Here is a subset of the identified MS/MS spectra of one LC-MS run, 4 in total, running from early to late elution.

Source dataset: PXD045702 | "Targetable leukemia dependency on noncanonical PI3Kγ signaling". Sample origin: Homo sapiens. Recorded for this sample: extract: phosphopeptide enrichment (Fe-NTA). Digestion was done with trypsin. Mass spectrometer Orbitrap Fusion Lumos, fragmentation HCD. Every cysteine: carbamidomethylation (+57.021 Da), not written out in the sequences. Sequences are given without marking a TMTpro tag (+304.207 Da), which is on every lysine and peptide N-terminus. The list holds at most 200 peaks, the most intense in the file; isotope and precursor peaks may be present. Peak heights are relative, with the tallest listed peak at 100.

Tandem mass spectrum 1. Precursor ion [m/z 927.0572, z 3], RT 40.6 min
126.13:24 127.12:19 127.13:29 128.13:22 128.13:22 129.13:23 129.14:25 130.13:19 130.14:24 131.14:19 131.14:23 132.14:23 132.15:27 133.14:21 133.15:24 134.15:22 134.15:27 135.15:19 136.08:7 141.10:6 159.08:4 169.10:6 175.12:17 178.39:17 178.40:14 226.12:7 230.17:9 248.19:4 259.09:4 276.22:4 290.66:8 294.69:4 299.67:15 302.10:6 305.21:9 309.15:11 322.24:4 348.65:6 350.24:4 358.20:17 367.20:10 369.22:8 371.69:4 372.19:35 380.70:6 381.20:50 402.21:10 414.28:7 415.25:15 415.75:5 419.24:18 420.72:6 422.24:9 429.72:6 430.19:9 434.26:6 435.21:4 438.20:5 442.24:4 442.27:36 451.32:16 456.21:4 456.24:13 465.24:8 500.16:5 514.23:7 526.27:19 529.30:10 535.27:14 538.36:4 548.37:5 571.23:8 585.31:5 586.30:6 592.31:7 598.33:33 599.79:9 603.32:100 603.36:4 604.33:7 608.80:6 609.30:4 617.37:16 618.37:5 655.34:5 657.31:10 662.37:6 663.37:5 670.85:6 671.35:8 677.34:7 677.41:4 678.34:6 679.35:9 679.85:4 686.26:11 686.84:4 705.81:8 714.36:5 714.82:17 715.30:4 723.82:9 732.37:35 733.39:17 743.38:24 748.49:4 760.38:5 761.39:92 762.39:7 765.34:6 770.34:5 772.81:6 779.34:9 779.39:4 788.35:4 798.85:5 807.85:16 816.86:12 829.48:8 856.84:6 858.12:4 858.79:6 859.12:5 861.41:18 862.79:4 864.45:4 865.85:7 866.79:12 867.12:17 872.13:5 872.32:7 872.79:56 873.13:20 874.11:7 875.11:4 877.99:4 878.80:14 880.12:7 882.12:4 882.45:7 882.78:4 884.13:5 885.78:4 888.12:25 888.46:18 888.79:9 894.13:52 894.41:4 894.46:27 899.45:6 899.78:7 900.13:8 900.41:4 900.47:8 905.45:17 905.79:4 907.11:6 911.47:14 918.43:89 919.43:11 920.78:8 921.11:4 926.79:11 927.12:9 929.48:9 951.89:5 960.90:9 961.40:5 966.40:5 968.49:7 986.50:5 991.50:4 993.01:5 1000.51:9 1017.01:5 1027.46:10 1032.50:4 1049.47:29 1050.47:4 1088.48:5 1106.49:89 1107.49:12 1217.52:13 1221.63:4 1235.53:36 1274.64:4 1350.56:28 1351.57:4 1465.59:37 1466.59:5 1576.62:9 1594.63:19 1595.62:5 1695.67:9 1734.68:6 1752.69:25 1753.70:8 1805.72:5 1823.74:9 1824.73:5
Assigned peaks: 175.12 y1 +R, 419.24 y3 +PF, 603.32 y5 +PS, 732.37 y6 +E, 861.41 y7 +E, 918.43 y8 +G, 1049.47 y9 +M, 1106.49 y10 +G, 1235.53 y11 +E, 1350.56 y12 +D, 1465.59 y13 +D, 1594.63 y14 +E, 1695.67 y15 +T, 1752.69 y16 +G, 1823.74 y17 +A, 960.90 y18²⁺ +P, 442.27 b1 +H, 529.30 b2 +S, 348.65 b3²⁺ +S(ph), 430.19 b4²⁺ +Y, 1027.46 b6 +PA, 514.23 b6²⁺, 715.30 b10²⁺, 772.81 b11²⁺ +D, 865.85 b13²⁺ +EG, 402.21 y3-NH3, 585.31 y5-H2O, 586.30 y5-NH3, 714.36 y6-H2O, 1088.48 y10-H2O, 1217.52 y11-H2O, 1576.62 y14-H2O, 1734.68 y16-H2O, 1805.72 y17-H2O, 951.89 y18-H2O²⁺, 598.33 b3-H3PO4, 299.67 b3-H3PO4²⁺, 761.39 b4-H3PO4, 381.20 b4-H3PO4²⁺, 429.72 b5-H3PO4²⁺, 929.48 b6-H3PO4, 465.24 b6-H3PO4²⁺, 986.50 b7-H3PO4, 608.80 b9-H3PO4²⁺, 723.82 b11-H3PO4²⁺, 788.35 b12-H3PO4²⁺, 816.86 b13-H3PO4²⁺, 856.84 b13-H2O²⁺, 414.28 a1, 141.10 int. PA-CO, 159.08 int. GT, 169.10 int. PA, 226.12 int. PAG, 259.09 int. EE, 302.10 int. DEG, 456.21 int. PAGTE, 571.23 int. PAGTED, 136.08 Imm-Y, 305.21 intact tag, 126.13 reporter ion, 127.12 reporter ion, 127.13 reporter ion, 128.13 reporter ion, 128.13 reporter ion, 129.13 reporter ion, 129.14 reporter ion, 130.13 reporter ion, 130.14 reporter ion, 131.14 reporter ion, 131.14 reporter ion, 132.14 reporter ion, 132.15 reporter ion, 133.14 reporter ion, 133.15 reporter ion, 134.15 reporter ion, 134.15 reporter ion, 135.15 reporter ion, 604.33 y5 M+1, 609.30 b9-H3PO4²⁺ M+1, 762.39 b4-H3PO4 M+1, 919.43 y8 M+1, 961.40 y18²⁺ M+1, 1050.47 y9 M+1, 1107.49 y10 M+1, 1351.57 y12 M+1, 1466.59 y13 M+1, 1595.62 y14 M+1, 1753.70 y16 M+1, 1824.73 y17 M+1
Match: HSS(ph)YPAGTEDDEGMGEEPSPFR (95%)
Taxon: Homo sapiens
Order taken from the database: P18-S19, P20-F21

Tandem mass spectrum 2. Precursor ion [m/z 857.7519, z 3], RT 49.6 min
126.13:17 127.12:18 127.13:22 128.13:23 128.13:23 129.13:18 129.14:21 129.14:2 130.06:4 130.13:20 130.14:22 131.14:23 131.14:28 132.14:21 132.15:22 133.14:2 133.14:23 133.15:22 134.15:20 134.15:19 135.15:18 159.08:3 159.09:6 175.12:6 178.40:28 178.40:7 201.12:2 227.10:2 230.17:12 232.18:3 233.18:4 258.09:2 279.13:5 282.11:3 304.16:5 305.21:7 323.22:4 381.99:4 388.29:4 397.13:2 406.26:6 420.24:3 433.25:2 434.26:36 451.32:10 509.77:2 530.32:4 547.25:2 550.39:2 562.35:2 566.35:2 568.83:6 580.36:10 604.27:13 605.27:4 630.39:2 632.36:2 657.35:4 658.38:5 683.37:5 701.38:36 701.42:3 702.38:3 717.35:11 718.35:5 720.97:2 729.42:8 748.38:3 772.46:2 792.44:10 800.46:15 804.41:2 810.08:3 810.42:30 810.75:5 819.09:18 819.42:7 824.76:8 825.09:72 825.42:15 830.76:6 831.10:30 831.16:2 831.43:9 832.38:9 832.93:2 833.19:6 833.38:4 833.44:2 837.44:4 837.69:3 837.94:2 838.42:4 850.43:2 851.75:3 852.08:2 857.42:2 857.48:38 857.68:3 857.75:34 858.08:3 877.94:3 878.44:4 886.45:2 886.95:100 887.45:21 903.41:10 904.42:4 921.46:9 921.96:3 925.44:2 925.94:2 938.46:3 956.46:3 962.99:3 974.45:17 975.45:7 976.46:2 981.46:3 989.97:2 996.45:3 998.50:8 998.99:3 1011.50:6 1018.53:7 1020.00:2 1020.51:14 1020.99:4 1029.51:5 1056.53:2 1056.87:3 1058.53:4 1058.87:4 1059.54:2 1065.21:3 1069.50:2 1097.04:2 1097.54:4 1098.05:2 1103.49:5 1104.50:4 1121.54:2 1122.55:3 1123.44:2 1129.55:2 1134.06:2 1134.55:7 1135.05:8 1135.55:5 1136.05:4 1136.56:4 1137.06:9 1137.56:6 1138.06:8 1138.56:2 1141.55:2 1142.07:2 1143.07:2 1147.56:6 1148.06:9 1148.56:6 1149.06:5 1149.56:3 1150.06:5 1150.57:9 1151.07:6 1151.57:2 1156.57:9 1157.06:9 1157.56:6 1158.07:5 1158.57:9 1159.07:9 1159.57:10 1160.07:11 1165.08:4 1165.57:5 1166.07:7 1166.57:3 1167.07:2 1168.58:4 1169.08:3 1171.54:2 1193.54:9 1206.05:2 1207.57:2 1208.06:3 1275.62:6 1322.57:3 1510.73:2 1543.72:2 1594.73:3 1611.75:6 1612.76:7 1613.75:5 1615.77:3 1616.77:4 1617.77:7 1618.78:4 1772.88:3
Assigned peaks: 451.32 y1 +K, 580.36 y2 +E, 792.44 y4 +PD, 1018.53 y6 +PE, 509.77 y6²⁺, 1275.62 y8 +PC, 838.42 y11²⁺ +PFR, 1772.88 y12 +P, 886.95 y12²⁺, 1069.50 y15²⁺ +PTS(ph), 434.26 b1 +E, 632.36 b3 +PT, 996.45 b14²⁺, 562.35 y2-H2O, 877.94 y12-H2O²⁺, 878.44 y12-NH3²⁺, 921.46 y13-H3PO4²⁺, 1020.51 y15-H3PO4²⁺, 701.38 b4-H3PO4, 406.26 a1, 825.09 precursor-H3PO4³⁺, 851.75 precursor-H2O³⁺, 857.75 precursor³⁺, 227.10 int. PE, 258.09 int. PC, 305.21 intact tag, 126.13 reporter ion, 127.12 reporter ion, 127.13 reporter ion, 128.13 reporter ion, 128.13 reporter ion, 129.13 reporter ion, 129.14 reporter ion, 129.14 reporter ion, 130.13 reporter ion, 130.14 reporter ion, 131.14 reporter ion, 131.14 reporter ion, 132.14 reporter ion, 132.15 reporter ion, 133.14 reporter ion, 133.14 reporter ion, 133.15 reporter ion, 134.15 reporter ion, 134.15 reporter ion, 135.15 reporter ion, 702.38 b4-H3PO4 M+1, 825.42 precursor-H3PO4³⁺ M+1, 852.08 precursor-H2O³⁺ M+1, 858.08 precursor³⁺ M+1, 887.45 y12²⁺ M+1, 921.96 y13-H3PO4²⁺ M+1
Match: EPTS(ph)PPFRPCPEPDEK (98%)
Taxon: Homo sapiens
Order taken from the database: P2-T3, P6-R8, P9-C10, P11-E12, P13-D14

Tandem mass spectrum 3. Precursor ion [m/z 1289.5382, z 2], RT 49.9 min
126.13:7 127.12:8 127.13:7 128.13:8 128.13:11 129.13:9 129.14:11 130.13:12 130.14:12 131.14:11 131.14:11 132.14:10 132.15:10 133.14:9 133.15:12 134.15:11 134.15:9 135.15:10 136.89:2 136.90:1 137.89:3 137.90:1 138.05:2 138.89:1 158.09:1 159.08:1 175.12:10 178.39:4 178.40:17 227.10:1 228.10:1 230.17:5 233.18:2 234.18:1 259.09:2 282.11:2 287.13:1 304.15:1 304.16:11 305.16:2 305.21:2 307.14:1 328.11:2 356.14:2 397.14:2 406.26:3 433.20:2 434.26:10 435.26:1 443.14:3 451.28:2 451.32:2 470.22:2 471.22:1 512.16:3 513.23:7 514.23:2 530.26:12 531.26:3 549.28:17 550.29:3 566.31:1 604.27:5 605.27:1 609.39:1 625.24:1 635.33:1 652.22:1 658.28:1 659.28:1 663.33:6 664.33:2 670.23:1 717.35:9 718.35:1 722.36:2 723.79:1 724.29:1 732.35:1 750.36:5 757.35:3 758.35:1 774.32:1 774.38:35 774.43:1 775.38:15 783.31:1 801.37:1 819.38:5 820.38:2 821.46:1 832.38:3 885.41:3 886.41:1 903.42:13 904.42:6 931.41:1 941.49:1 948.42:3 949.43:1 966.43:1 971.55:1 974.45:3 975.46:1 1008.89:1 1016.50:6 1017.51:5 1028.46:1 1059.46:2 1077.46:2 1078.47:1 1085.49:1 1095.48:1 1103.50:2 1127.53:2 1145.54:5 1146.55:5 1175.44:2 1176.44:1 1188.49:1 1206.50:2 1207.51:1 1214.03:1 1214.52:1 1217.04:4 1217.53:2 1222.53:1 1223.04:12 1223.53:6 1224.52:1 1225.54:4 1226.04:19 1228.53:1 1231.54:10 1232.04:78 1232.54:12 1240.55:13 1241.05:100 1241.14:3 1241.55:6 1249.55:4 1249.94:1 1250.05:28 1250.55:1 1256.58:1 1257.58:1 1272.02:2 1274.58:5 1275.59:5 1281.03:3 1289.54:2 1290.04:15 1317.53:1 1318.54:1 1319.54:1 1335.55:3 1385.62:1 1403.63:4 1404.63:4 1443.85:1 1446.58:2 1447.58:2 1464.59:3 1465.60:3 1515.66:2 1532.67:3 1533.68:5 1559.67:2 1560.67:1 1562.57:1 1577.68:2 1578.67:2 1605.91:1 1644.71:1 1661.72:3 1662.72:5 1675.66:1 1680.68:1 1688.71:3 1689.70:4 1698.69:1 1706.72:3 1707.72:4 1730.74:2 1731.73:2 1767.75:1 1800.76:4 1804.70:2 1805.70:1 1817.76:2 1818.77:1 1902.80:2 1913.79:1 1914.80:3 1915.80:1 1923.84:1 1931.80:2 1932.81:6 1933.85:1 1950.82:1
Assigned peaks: 175.12 y1 +R, 304.16 y2 +E, 433.20 y3 +E, 530.26 y4 +P, 774.38 y6 +PF, 903.42 y7 +E, 1016.50 y8 +I, 1145.54 y9 +E, 1274.58 y10 +E, 1403.63 y11 +E, 1532.67 y12 +E, 1661.72 y13 +E, 434.26 b1 +E, 549.28 b2 +D, 663.33 b3 +N, 750.36 b4 +S, 1175.44 b7 +S(ph)EE, 1562.57 b10 +EEE, 1675.66 b11 +I, 1804.70 b12 +E, 158.09 y1-NH3, 287.13 y2-NH3, 513.23 y4-NH3, 757.35 y6-NH3, 885.41 y7-H2O, 1127.53 y9-H2O, 1256.58 y10-H2O, 1385.62 y11-H2O, 1730.74 y14-H3PO4, 1817.76 y15-H3PO4, 1931.80 y16-H3PO4, 732.35 b4-H2O, 819.38 b5-H3PO4, 948.42 b6-H3PO4, 1077.46 b7-H3PO4, 1206.50 b8-H3PO4, 1335.55 b9-H3PO4, 1464.59 b10-H3PO4, 1577.68 b11-H3PO4, 1706.72 b12-H3PO4, 1950.82 b14-H3PO4, 406.26 a1, 635.33 a3, 722.36 a4, 1240.55 precursor-H3PO4²⁺, 1281.03 precursor-NH3²⁺, 1289.54 precursor²⁺, 356.14 int. PEE, 471.22 int. EPFP, 305.21 intact tag, 126.13 reporter ion, 127.12 reporter ion, 127.13 reporter ion, 128.13 reporter ion, 128.13 reporter ion, 129.13 reporter ion, 129.14 reporter ion, 130.13 reporter ion, 130.14 reporter ion, 131.14 reporter ion, 131.14 reporter ion, 132.14 reporter ion, 132.15 reporter ion, 133.14 reporter ion, 133.15 reporter ion, 134.15 reporter ion, 134.15 reporter ion, 135.15 reporter ion, 305.16 y2 M+1, 435.26 b1 M+1, 514.23 y4-NH3 M+1, 531.26 y4 M+1, 550.29 b2 M+1, 664.33 b3 M+1, 758.35 y6-NH3 M+1, 775.38 y6 M+1, 820.38 b5-H3PO4 M+1, 886.41 y7-H2O M+1, 904.42 y7 M+1, 949.43 b6-H3PO4 M+1, 1017.51 y8 M+1, 1078.47 b7-H3PO4 M+1, 1146.55 y9 M+1, 1176.44 b7 M+1, 1207.51 b8-H3PO4 M+1, 1257.58 y10-H2O M+1, 1275.59 y10 M+1, 1404.63 y11 M+1, 1465.60 b10-H3PO4 M+1, 1533.68 y12 M+1, 1578.67 b11-H3PO4 M+1, 1662.72 y13 M+1, 1707.72 b12-H3PO4 M+1, 1731.73 y14-H3PO4 M+1, 1805.70 b12 M+1, 1818.77 y15-H3PO4 M+1
Match: EDNSS(ph)EEEEEIEPFPEER (98%)
Taxon: Homo sapiens
Order taken from the database: P13-F14

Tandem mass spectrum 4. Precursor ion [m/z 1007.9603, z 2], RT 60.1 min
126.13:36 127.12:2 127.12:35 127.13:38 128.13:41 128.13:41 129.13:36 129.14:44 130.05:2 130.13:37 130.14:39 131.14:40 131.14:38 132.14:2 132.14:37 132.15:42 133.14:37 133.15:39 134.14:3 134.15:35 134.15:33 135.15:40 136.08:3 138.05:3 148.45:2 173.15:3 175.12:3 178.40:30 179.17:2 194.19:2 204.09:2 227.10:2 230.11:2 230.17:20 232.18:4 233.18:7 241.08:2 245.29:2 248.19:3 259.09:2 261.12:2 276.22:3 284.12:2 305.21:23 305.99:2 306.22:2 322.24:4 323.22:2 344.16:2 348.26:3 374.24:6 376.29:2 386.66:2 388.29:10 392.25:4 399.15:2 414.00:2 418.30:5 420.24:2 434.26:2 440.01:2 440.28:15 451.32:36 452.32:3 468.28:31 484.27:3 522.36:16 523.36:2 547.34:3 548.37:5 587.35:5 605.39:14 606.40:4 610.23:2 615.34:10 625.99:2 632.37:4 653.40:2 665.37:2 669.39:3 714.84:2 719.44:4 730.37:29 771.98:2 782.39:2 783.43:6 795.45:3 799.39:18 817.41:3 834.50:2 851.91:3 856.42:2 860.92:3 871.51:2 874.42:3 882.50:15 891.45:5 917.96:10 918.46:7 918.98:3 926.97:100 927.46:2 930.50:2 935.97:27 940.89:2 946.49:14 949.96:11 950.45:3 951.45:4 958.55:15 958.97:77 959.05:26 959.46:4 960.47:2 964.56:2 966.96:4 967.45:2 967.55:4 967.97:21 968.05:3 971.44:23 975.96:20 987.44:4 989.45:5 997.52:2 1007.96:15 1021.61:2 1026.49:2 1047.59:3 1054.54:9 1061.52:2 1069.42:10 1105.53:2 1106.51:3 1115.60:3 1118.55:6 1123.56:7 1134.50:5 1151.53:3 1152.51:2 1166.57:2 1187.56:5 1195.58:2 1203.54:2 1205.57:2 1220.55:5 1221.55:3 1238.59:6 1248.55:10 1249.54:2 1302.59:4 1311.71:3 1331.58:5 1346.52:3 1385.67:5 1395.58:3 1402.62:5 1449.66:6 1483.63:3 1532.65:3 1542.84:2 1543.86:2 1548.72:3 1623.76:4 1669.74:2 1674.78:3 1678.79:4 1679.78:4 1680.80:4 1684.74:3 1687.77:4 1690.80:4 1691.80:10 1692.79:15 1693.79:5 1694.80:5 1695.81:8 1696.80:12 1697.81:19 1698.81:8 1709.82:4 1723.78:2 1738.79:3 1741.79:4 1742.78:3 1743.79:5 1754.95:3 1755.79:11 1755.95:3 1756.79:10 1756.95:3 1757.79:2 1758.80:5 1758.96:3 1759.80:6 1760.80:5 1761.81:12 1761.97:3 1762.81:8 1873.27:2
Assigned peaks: 451.32 y1 +K, 522.36 y2 +A, 669.39 y3 +M(ox), 783.43 y4 +N, 946.49 y5 +Y, 1061.52 y6 +D, 1118.55 y7 +G, 468.28 b1 +Y, 615.34 b2 +F, 730.37 b3 +D, 1069.42 b6 +S(ph)GD, 1346.52 b8 +YN, 605.39 y3-CH4SO, 719.44 y4-CH4SO, 882.50 y5-CH4SO, 1054.54 y7-CH4SO, 1187.56 y8-H3PO4, 1221.55 y8-CH4SO, 1302.59 y9-H3PO4, 1449.66 y10-H3PO4, 1483.63 y10-CH4SO, 799.39 b4-H3PO4, 856.42 b5-H3PO4, 971.44 b6-H3PO4, 1134.50 b7-H3PO4, 1248.55 b8-H3PO4, 1395.58 b9-H3PO4, 440.28 a1, 587.35 a2, 958.97 precursor-H3PO4²⁺, 975.96 precursor-CH4SO²⁺, 1007.96 precursor²⁺, 136.08 Imm-Y, 305.21 intact tag, 126.13 reporter ion, 127.12 reporter ion, 127.12 reporter ion, 127.13 reporter ion, 128.13 reporter ion, 128.13 reporter ion, 129.13 reporter ion, 129.14 reporter ion, 130.13 reporter ion, 130.14 reporter ion, 131.14 reporter ion, 131.14 reporter ion, 132.14 reporter ion, 132.14 reporter ion, 132.15 reporter ion, 133.14 reporter ion, 133.15 reporter ion, 134.14 reporter ion, 134.15 reporter ion, 134.15 reporter ion, 135.15 reporter ion, 306.22 intact tag M+1, 452.32 y1 M+1, 523.36 y2 M+1, 606.40 y3-CH4SO M+1, 1249.54 b8-H3PO4 M+1
Match: YFDS(ph)GDYNM(ox)AK (99%)
Order taken from the database: none